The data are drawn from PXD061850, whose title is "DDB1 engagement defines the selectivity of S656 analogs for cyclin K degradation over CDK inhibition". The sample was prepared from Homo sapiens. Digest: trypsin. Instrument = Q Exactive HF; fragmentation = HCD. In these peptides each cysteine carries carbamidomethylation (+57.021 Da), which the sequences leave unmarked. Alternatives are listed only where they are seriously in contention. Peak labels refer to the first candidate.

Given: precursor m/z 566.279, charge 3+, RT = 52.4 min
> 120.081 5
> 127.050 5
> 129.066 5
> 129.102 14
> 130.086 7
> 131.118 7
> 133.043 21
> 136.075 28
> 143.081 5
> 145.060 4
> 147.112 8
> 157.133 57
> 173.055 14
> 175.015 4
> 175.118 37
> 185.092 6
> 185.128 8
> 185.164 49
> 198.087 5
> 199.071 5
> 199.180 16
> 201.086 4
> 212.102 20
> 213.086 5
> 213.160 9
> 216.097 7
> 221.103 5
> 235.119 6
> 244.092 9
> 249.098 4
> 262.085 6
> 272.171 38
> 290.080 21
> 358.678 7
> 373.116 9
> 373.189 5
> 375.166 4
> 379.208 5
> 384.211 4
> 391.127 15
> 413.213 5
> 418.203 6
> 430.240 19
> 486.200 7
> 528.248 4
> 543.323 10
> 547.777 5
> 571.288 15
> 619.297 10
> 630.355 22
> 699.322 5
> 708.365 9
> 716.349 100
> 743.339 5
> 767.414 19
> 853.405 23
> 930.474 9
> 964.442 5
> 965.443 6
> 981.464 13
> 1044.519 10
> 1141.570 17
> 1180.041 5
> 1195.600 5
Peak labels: [(133.043, "immonium C(cam)"), (175.118, "y1"), (185.164, "a2"), (213.160, "b2"), (358.678, "y6^2"), (373.116, "int(CET-H2O)"), (373.189, "b3"), (379.208, "int(LQH)"), (391.127, "int(CET)"), (547.777, "y9^2"), (619.297, "y5"), (699.322, "y6-NH3"), (716.349, "y6"), (853.405, "y7"), (1195.600, "y10")]
Candidate: VLCETLQHPGCNIR
Match probability: 99%
Could also be: nothing close
PTMs: only the fixed ones | Molecular formula: C70H117N23O22S2 | Bonds covered: 8 of 13 | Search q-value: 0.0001 | Protein match: NACHT, LRR and PYD domains-containing protein 3 (NLRP3, Q96P20) | Species: Homo sapiens | Observed mass: 1695.815 Da | Residues whose order the peaks leave open: V1-L2, L6-Q7, G10-I13